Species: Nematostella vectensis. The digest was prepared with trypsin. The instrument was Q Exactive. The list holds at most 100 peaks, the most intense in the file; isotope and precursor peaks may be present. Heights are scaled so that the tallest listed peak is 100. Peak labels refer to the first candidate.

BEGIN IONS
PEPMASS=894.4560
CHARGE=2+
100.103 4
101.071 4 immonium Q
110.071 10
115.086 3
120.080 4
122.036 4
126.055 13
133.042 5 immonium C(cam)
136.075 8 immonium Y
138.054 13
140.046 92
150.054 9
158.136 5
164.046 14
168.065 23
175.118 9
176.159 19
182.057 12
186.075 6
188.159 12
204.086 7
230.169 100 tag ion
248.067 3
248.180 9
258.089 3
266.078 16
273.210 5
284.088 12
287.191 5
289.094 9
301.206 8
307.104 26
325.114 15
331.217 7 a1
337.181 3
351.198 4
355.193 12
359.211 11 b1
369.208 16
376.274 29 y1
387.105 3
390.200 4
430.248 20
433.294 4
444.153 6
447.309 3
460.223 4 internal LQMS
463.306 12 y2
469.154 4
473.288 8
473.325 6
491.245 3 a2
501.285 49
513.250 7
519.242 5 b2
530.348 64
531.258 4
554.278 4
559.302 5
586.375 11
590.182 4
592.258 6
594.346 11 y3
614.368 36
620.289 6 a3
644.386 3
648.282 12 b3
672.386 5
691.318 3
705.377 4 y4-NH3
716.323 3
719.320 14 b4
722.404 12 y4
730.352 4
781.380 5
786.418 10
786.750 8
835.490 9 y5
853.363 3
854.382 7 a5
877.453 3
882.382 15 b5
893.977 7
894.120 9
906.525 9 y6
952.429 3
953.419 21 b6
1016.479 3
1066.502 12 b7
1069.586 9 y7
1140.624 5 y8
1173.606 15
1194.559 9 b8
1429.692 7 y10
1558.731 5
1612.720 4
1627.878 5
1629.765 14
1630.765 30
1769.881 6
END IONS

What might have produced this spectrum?
(+229.16)-EC(+57.02)EAYALQMSK(+229.16) (confidence 0.99)

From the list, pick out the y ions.
y1, y2, y3, y4, y5, y6, y7, y8 and y10.

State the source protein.
Exosome RNA helicase MTR4 (NEMVEDRAFT_v1g234599, A7RX65), residues 387 to 397.